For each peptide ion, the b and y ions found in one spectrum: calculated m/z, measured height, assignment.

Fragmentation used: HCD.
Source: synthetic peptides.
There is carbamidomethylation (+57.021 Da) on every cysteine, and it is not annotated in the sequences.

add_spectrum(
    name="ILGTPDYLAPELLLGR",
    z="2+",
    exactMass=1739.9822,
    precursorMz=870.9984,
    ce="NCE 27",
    mzs=np.array([175.119,227.175,232.140,284.197,345.224,385.245,458.309,571.393,597.324,678.880,729.404,757.914,760.388,797.488,814.456,868.525,873.472,944.509,981.609,1144.672,1259.699,1356.752,1457.800,1514.821]),
    intensities=np.array([1,31,5,14,5,26,4,3,1,51,8,2,4,65,4,44,2,3,22,11,6,100,1,14]),
    assignment=["y1","b2","y2","b3","y3","b4","y4","y5","b6","y12++","y13++","y14++","b7","y7","y15++","y8","b8","b9","y9","y10","y11","y12","y13","y14"]
)

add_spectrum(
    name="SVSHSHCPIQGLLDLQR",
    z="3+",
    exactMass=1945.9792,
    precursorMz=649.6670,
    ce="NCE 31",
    mzs=np.array([175.119,187.108,274.140,303.178,398.164,411.199,416.262,446.690,471.772,498.231,503.232,531.289,567.261,576.840,595.772,635.290,644.373,652.314,656.856,725.385,757.457,766.370,768.901,795.320,814.478,837.431,880.947,892.373,942.537,1005.457,1055.621,1152.674,1190.537,1312.704]),
    intensities=np.array([9,12,2,5,43,4,33,26,2,5,36,32,25,13,35,16,48,11,5,2,15,3,7,47,100,5,22,1,74,17,6,12,3,3]),
    assignment=["y1","b2","b3","y2","b7++","b4","y3","b8++","y8++","b5","b9++","y4","b10++","y10++","b11++","b6","y5","b12++","y11++","y12++","y6","b14++","y13++","b7","y7","y14++","y15++","b8","y8","b9","y9","y10","b11","y11"]
)

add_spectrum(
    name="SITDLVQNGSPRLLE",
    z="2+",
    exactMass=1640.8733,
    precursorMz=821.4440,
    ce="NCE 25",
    mzs=np.array([148.060,201.123,261.145,302.171,374.229,417.198,443.243,507.272,530.282,556.807,613.349,627.382,629.350,634.833,691.375,714.414,721.386,747.917,757.409,771.436,871.452,885.479,928.473,1013.537,1015.505,1112.606,1225.690,1268.659,1340.717,1381.743,1441.765]),
    intensities=np.array([4,32,10,15,3,43,2,2,48,3,3,100,37,6,11,29,18,11,12,53,8,59,6,94,14,49,7,4,9,4,10]),
    assignment=["y1","b2","y2","b3","y3","b4","y8++","y9++","b5","y10++","y11++","y5","b6","b12++","b13++","y6","y13++","b14++","b7","y7","b8","y8","b9","y9","b10","y10","y11","b12","y12","b13","y13"]
)

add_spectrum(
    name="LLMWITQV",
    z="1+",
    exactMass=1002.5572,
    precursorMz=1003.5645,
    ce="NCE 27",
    mzs=np.array([227.175,246.145,347.193,358.216,460.277,544.295,646.356,657.379,758.427,886.486]),
    intensities=np.array([18,15,31,42,11,100,16,55,28,19]),
    assignment=["b2","y2","y3","b3","y4","b4","y5","b5","b6","b7"]
)

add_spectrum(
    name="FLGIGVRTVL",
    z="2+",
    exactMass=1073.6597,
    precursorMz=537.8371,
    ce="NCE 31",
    mzs=np.array([132.102,261.160,318.181,379.250,431.265,472.290,488.319,587.388,644.409,757.493,814.515,844.504,927.599,943.572]),
    intensities=np.array([5,29,27,1,2,2,4,4,51,9,100,2,7,2]),
    assignment=["y1","b2","b3","y7++","b4","b9++","y4","y5","y6","y7","y8","b8","y9","b9"]
)

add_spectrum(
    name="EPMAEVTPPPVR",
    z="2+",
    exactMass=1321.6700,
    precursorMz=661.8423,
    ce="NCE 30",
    mzs=np.array([175.119,227.103,358.143,371.240,429.180,468.293,558.223,565.346,597.321,657.291,666.393,758.339,765.462,894.504,965.541,1096.582]),
    intensities=np.array([5,2,2,4,6,10,5,100,3,3,70,1,51,34,21,10]),
    assignment=["y1","b2","b3","y3","b4","y4","b5","y5","y11++","b6","y6","b7","y7","y8","y9","y10"]
)

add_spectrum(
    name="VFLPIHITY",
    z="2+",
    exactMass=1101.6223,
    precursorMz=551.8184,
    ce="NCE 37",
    mzs=np.array([182.081,247.144,283.129,360.228,372.208,396.213,461.281,533.272,646.356,707.424,743.409,856.493,1003.561]),
    intensities=np.array([12,100,8,2,5,1,69,32,3,2,30,14,2]),
    assignment=["y1","b2","y2","b3","y6++","y3","b8++","y4","y5","b6","y6","y7","y8"]
)

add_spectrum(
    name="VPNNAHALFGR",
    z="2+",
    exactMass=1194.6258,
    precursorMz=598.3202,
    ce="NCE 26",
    mzs=np.array([175.119,197.128,232.140,311.171,379.209,425.214,443.238,492.293,496.251,500.260,548.786,563.330,633.310,700.389,704.347,771.426,817.432,885.469,964.500,999.512,1096.565]),
    intensities=np.array([1,3,3,1,4,3,3,3,5,13,100,7,3,11,2,4,2,4,1,7,2]),
    assignment=["y1","b2","y2","b3","y3","b4","y8++","y4","b5","y9++","y10++","y5","b6","y6","b7","y7","b8","y8","b9","y9","y10"]
)

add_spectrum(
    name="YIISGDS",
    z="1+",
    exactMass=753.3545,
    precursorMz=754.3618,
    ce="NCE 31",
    mzs=np.array([106.050,221.077,277.155,278.098,365.130,390.239,477.271,478.214,649.319]),
    intensities=np.array([2,10,100,5,18,9,5,16,2]),
    assignment=["y1","y2","b2","y3","y4","b3","b4","y5","b6"]
)

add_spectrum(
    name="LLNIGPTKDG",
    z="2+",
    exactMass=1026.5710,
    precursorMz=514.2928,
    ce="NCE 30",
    mzs=np.array([191.066,227.175,319.161,341.218,344.187,420.209,454.302,511.324,517.262,574.283,687.367]),
    intensities=np.array([5,10,16,60,2,3,8,2,30,100,53]),
    assignment=["y2","b2","y3","b3","y7++","y4","b4","b5","y5","y6","y7"]
)